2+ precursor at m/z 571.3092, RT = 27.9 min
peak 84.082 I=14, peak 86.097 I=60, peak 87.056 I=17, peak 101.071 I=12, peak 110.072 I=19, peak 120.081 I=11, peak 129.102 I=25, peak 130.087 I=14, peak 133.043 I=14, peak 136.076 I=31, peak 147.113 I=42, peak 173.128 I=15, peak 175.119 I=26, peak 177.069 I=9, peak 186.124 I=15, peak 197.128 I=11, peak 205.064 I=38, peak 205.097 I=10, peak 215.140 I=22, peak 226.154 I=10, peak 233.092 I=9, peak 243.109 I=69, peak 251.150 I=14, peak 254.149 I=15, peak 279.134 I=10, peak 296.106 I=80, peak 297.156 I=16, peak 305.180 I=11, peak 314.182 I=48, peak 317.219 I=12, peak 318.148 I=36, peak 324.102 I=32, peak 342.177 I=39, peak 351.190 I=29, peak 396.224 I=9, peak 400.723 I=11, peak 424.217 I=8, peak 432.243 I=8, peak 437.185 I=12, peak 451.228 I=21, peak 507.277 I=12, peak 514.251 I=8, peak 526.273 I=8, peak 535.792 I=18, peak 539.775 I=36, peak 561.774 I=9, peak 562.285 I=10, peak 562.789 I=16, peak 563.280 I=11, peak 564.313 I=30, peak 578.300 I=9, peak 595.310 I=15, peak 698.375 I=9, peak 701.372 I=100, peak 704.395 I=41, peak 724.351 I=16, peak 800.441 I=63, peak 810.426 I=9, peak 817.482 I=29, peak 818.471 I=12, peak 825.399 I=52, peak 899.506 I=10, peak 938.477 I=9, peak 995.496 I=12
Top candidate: AGNVVHLFER
P(correct): 99%
Modified residues: none | Elemental formula: C51H80N16O14 | Matched intensity: 42% | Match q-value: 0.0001 | Protein: Pyruvate carboxylase (PSYICH_LOCUS11609, A0A9P0CYZ9) | Position in protein: 248-257 | Measured neutral mass: 1140.604 Da | Order not shown by the fragments: F8-E9
Interpreted peaks: y5 at 701.37, b3 at 243.11, y6 at 800.44, imm(L/I) at 86.10, a4 at 314.18, b4 at 342.18, y4 at 564.31, y5++ at 351.19, y1 at 175.12, y3 at 451.23, imm(H) at 110.07, y9++ at 535.79, imm(N) at 87.06, y8++ at 507.28, a2 at 101.07, y6++ at 400.72, imm(F) at 120.08, y7 at 899.51, b6 at 578.30, b5-NH3 at 424.22
Probably co-isolated: M[Oxidation]GLTEYDAVK [z=2] - y1 at 147.11, b2 at 205.06, y3 at 317.22, b3 at 318.15, y4 at 432.24, y5 at 595.31, y6 at 724.35, y7 at 825.40, y8 at 938.48, y9 at 995.50

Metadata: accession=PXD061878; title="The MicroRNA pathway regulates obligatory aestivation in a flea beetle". Source organism: Psylliodes chrysocephalus. Recorded for this sample: material: whole body, adult females (pool of 4). Protease for the digest: trypsin. Instrument: Q Exactive (fragmentation by HCD).